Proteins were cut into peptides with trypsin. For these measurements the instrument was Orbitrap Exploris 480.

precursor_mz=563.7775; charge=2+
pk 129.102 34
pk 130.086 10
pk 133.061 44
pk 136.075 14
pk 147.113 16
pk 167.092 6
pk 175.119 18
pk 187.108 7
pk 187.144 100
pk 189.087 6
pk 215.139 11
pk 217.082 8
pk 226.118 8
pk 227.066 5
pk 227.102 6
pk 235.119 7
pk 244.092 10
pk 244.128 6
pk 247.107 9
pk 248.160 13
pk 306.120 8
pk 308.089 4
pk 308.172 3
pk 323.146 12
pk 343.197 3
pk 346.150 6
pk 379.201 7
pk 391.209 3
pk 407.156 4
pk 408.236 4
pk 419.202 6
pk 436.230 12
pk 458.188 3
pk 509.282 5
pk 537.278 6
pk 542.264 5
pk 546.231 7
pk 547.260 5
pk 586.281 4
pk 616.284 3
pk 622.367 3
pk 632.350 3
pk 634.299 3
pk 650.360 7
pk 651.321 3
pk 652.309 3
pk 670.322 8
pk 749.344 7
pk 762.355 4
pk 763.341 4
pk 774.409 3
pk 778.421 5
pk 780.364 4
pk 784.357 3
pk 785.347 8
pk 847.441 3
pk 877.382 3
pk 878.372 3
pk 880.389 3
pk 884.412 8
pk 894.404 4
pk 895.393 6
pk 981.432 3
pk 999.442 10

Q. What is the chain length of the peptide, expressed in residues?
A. 10 residues in total.

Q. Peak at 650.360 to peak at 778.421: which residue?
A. gap=128.061; residue=glutamine (Q); residue mass=128.059

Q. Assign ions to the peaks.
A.
ion	m/z
y1 +N	133.061
y7	784.357
b2 +TI	215.139
b3 +Q	343.197
b5 +GH	537.278
b6 +L	650.360
b7 +Q	778.421
y2-H2O	244.092
y8-H2O	894.404
y8-NH3	895.393
b6-H2O	632.350
b8-H2O	847.441
a2	187.144
a5	509.282
a6	622.367
internal-GHL	308.172
internal-QGH	323.146
internal-IQGH	436.230

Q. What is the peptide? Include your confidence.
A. TIQGHLQSEN [99%]

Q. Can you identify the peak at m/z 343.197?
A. Identity of m/z 343.197: b3 - the first 3 residues (TIQ), charge 1+.